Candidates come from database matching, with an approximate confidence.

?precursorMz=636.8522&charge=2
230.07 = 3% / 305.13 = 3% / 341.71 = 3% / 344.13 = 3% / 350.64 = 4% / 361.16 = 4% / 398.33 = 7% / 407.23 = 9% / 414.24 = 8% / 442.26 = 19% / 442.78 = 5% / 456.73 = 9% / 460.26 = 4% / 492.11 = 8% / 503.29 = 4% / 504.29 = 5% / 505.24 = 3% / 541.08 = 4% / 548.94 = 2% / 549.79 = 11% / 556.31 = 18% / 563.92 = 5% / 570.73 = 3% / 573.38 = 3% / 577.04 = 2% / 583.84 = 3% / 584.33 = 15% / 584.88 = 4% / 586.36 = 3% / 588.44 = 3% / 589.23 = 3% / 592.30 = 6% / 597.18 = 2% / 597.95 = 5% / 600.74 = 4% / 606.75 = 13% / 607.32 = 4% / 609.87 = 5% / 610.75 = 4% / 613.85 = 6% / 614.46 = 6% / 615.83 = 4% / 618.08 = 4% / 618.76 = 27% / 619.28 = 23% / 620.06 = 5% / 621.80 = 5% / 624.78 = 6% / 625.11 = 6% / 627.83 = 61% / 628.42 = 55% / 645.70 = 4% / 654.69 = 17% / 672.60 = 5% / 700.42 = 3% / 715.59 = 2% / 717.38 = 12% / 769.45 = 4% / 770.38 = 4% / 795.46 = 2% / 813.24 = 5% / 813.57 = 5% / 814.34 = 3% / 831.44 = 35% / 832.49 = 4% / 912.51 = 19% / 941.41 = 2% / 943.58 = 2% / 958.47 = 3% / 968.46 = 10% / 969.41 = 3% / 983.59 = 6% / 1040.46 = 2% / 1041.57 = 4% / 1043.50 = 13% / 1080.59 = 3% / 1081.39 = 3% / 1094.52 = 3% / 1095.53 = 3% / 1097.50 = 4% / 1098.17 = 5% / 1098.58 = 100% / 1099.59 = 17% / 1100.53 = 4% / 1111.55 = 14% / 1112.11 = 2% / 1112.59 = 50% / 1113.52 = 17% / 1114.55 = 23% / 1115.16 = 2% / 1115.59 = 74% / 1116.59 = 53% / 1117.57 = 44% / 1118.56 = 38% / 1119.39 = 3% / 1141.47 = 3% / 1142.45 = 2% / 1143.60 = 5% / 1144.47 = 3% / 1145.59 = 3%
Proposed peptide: (tmtpro)-HNGSLVADR
How sure: secure, 99%
Other possibilities: none
Chemical formula: C47[13C]7H90N16[15N]2O17
Monoisotopic mass: 1271.6907 Da
Error: -0.7 ppm
Explained intensity: 32%
Bonds covered: 7 of 8
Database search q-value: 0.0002
Protein: Large ribosomal subunit assembly factor BipA (bipA, A0A291QF95)
Measured neutral mass: 1271.690 Da
Peak labels: 1098.58 b_8+, 627.83 prec-H2O++, 831.44 y_8+, 442.26 b_1+, 912.51 b_6+, 556.31 b_2+, 1099.59 b_8+ isotope, 717.38 y_7+, 549.79 b_8++, 407.23 b_5++ or y_8-H2O++, 456.73 b_6++, 414.24 a_1+, 983.59 b_7+, 460.26 y_4+, 361.16 y_3+, 832.49 y_8+ isotope, 573.38 y_5+, 1080.59 b_8-H2O+, 344.13 y_3-NH3+, 795.46 b_5-H2O+

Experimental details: Derived from Streptomyces formicae. Sample conditions: material: whole-cell biomass; medium: SFM agar; time: 5 days growth. Protein digestion was performed with trypsin. The spectra come from Orbitrap Eclipse, and fragmentation was by CID. Low-resolution MS/MS; allow 0.5 m/z on fragment masses.